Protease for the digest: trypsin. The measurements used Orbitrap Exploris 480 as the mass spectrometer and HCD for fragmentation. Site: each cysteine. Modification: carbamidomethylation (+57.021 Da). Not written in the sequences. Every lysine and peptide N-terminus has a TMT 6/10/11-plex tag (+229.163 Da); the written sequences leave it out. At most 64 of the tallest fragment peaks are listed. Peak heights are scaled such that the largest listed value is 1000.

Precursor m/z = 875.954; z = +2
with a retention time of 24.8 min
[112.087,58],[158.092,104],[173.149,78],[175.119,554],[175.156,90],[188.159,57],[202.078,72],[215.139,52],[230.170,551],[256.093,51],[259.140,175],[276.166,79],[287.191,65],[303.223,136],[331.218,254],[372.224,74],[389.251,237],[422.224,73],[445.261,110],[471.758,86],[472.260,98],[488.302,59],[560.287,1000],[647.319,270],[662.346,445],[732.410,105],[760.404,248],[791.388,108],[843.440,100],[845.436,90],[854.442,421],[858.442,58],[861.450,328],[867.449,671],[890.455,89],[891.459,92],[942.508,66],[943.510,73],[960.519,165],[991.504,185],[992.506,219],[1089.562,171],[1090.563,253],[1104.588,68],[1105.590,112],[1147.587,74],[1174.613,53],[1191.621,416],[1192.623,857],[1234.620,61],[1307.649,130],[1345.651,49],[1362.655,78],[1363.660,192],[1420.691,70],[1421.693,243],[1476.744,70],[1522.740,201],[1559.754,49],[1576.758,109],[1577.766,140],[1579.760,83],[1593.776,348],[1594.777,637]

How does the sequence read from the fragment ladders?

A neutral mass of 1749.893 Da follows from the precursor at m/z 875.954 with charge 2+.

Reading the y ions from the C-terminus, with water plus a proton (19.018) as the start:
y1 175.119: +156.101 = R
y2 276.166: +101.047 = T
y3 389.251: +113.085 = L/I
y 662.346: +273.095 = possibly C(+57.02) + L/I, or S + W
y 791.388: +129.042 = E
y 890.455: +99.067 = V
y 991.504: +101.049 = T
y 1104.588: +113.084 = L/I
y 1191.621: +87.033 = S
y 1420.691: +229.070 = possibly D + N
Delta (MH+ - last y): 330.21 = T with the terminal +229.16

From a start of one proton (1.007), the b ions read from the N-terminal end:
b1 331.218: +330.211 = T with the terminal +229.16
b2 445.261: +114.043 = N
b3 560.287: +115.026 = D
b4 647.319: +87.032 = S
b5 760.404: +113.085 = L/I
b6 861.450: +101.046 = T
b7 960.519: +99.069 = V
b8 1089.562: +129.043 = E
b 1362.655: +273.093 = possibly S + W
Difference between MH+ less water and the last b ion: 370.24 = an unassigned stretch

These steps get as far as TNDSLTVE{273.093}LTR, leaving the gaps open. I and L are not distinguished.

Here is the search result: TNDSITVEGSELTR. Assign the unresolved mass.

Gap 273.093 -> GSE (273.096)
Peptide mass: 1749.895 Da (calculated).

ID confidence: 99%
Peaks accounted for: b3 at 560.287, precursor-NH3++ at 867.449, y1 at 175.119, whole tag at 230.170, y6 at 662.346, y11 at 1191.621, b6 at 861.450, b4 at 647.319, b1 at 331.218, b5 at 760.404, y3 at 389.251, y9 13C at 992.506, y9 at 991.504, y2-NH3 at 259.140, b8 at 1089.562, b7 at 960.519, a1 at 303.223, b2 at 445.261, y7 at 791.388, a5 at 732.410, y1-NH3 at 158.092, b6-H2O at 843.440, y8 13C at 891.459, y8 at 890.455, y2 at 276.166, b11 at 1362.655, y3-NH3 at 372.224, b7-H2O 13C at 943.510, y13 at 1420.691, y10 at 1104.588, b7-H2O at 942.508, immonium R-NH3 at 112.087, internal-IT at 215.139, b13-NH3 at 1559.754